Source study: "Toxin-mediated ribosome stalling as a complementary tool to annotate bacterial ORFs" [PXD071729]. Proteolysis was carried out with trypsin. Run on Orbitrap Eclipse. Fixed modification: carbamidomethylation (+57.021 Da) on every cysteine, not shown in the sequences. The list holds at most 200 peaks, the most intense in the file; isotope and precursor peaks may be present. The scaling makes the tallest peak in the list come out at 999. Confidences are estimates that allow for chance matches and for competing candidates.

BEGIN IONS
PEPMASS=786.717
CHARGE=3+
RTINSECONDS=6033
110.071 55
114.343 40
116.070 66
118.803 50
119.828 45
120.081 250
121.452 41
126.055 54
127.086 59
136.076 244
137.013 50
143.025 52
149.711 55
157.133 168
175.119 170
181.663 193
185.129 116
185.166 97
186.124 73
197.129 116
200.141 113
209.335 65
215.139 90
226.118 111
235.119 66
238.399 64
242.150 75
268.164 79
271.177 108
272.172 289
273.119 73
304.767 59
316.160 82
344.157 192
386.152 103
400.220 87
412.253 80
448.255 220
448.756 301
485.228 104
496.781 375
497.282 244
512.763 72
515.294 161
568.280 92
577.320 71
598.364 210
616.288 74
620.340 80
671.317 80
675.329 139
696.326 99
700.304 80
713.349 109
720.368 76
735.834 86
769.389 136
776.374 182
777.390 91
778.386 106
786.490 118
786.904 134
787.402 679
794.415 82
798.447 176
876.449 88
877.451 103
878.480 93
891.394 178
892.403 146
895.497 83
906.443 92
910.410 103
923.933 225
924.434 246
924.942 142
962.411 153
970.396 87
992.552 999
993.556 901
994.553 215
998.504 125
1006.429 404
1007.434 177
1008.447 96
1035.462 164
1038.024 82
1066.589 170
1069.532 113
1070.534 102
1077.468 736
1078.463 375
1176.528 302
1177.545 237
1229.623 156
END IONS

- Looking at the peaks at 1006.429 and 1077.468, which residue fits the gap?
  The spacing comes out at 71.039. That corresponds to alanine (A), residue mass 71.037.

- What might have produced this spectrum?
  ASNAAGLGAVADALVADDTCGSVRP
Confidence: 99%

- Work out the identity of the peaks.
  y1 116.07 | y3^2 186.12 | int. AGL 242.15 | y2 272.17 | b3 273.12 | a4 316.16 | b4 344.16 | y5 515.29 | b7-NH3 568.28 | y6 675.33 | b9-NH3 696.33 | b9 713.35 | y7 776.37 | b10-H2O 794.42 | y8 891.39 | y8 M+1 892.40 | b12 998.50 | y9 1006.43 | y9 M+1 1007.43 | b13 1069.53 | b13 M+1 1070.53 | y10 1077.47 | y10 M+1 1078.46 | y11 1176.53
Apparently also in the isolation window: IAAGVYETAFAATVPPPVIEANR (3+), giving y1 175.12 | b2 185.13 | b5 412.25 | y7 798.45 | b9 876.45 | y8 895.50 | y9 992.55